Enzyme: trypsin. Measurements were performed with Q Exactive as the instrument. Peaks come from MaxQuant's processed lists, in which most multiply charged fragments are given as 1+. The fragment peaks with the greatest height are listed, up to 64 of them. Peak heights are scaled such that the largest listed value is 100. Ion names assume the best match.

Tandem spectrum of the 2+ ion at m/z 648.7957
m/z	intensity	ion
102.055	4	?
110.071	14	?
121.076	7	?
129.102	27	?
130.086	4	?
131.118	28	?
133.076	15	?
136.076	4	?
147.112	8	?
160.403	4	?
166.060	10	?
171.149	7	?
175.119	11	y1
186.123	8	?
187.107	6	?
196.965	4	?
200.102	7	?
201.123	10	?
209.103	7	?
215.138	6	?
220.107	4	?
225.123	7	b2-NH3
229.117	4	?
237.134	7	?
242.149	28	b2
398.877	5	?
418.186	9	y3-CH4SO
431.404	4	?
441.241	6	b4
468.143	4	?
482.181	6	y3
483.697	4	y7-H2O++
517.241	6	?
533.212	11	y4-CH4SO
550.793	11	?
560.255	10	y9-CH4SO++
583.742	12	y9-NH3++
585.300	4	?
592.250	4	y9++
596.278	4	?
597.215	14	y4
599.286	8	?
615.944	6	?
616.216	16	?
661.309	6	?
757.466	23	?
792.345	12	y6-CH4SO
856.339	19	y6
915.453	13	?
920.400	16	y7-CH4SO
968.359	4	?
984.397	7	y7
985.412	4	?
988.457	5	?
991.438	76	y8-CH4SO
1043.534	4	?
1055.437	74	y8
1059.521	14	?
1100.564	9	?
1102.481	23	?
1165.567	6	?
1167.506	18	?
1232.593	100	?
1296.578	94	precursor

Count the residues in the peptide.
10 residues long.

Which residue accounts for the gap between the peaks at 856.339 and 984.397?
A gap of 128.058 fits glutamine (Q), residue mass 128.059.

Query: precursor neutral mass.
Neutral mass: 1295.577 Da; formula: (m/z − 1.00728) × 2.

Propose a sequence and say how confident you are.
LQAQMKDC(+57.02)M(+15.99)R
Probability: 99%
Next best: -